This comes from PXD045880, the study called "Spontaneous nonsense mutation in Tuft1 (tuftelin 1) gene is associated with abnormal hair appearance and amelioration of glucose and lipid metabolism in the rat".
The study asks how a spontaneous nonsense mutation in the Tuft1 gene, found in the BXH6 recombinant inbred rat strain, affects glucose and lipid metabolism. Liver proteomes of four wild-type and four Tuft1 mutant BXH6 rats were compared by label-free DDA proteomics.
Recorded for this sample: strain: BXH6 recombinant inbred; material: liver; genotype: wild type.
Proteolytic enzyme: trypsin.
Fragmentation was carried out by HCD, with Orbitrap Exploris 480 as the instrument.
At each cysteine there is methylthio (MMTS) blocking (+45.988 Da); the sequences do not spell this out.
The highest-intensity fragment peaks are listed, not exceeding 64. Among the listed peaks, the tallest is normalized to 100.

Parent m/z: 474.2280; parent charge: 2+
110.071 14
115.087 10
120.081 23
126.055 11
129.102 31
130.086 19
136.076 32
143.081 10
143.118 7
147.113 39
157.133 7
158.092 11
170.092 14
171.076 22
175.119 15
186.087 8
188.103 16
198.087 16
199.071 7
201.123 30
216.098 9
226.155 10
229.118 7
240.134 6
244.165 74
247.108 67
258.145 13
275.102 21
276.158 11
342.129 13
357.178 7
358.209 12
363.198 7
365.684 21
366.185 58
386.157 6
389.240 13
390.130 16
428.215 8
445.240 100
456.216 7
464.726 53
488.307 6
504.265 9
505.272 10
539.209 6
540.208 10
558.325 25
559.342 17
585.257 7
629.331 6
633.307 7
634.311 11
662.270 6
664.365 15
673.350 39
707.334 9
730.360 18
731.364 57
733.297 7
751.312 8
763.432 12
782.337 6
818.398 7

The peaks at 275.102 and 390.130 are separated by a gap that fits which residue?
The difference is 115.028, which corresponds to aspartate (D), residue mass 115.027.

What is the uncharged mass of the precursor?
Applying (m/z − 1.00728) × 2 yields 946.441 Da.

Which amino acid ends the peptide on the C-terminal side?
Lysine (K)

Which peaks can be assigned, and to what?
147.113 is y1, 244.165 is y2, 358.209 is y3, 445.240 is y4, 558.325 is y5, 673.350 is y6, 275.102 is b2, 390.130 is b3, 129.102 is y1-18, 130.086 is y1-17, 226.155 is y2-18, 428.215 is y4-17, 818.398 is y7-18, 247.108 is a2, 136.076 is imm Y

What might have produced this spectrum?
[Gln->pyro-Glu]-QYDISNPK [firm, 99%]